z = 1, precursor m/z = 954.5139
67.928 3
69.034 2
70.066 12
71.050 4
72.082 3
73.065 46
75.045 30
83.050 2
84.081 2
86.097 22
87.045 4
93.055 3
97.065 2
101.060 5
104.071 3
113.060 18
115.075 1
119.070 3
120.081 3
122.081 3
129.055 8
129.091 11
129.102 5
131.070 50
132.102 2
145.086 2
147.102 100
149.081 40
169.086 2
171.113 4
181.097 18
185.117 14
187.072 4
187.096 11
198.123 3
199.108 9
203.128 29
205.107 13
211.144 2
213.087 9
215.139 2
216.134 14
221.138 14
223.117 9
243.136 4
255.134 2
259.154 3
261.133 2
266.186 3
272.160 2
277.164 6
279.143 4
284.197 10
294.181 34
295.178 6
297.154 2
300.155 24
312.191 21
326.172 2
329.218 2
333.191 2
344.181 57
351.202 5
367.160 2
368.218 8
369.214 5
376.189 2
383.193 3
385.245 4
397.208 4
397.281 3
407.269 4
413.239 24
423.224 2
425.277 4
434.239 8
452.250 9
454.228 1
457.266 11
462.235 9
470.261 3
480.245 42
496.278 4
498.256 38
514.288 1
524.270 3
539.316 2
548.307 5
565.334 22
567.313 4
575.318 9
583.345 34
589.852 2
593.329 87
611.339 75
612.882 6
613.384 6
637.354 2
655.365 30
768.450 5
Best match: GELPTIPDL
Conf.: 99%
Monoisotopic mass: 953.5070 Da; Error: -0.4 ppm; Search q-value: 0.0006; From protein: Ras GTPase-activating-like protein IQGAP3 (IQGAP3, Q86VI3); Species: Homo sapiens; Precursor neutral mass: 953.507 Da; Residues whose order the peaks leave open: G1-E2, P7-D8
Fragment matches:
| m/z | ion |
|---|---|
| 593.329 | b6-H2O |
| 611.339 | b6 |
| 344.181 | y3 |
| 480.245 | b5-H2O |
| 498.256 | b5 |
| 583.345 | a6 |
| 294.181 | int(LPT-H2O) |
| 655.365 | y6 |
| 300.155 | b3 |
| 86.097 | Imm-L/I |
| 312.191 | int(LPT) |
| 70.066 | Imm-P |
| 457.266 | y4 |
| 369.214 | a4 |
| 768.450 | y7 |
| 397.208 | b4 |
| 187.072 | b2 |
| 425.277 | int(LPTI) |
| 524.270 | int(PTIPD) |
| 470.261 | a5 |
| 637.354 | y6-H2O |
| 132.102 | y1 |
| 272.160 | a3 |
| 326.172 | y3-H2O |

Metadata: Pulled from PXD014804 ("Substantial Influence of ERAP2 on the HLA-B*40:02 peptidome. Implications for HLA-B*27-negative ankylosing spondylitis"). Taxon: Homo sapiens. Experimental condition: strain: HMy2.C1R transfected with HLA-B*40:02; material: B lymphoblastoid cells; extract: HLA class I-bound peptides (W6/32 immunoaffinity, acid elution). Undigested sample; no protease applied. Mass spectrometer: Q Exactive. Fragmentation method: HCD.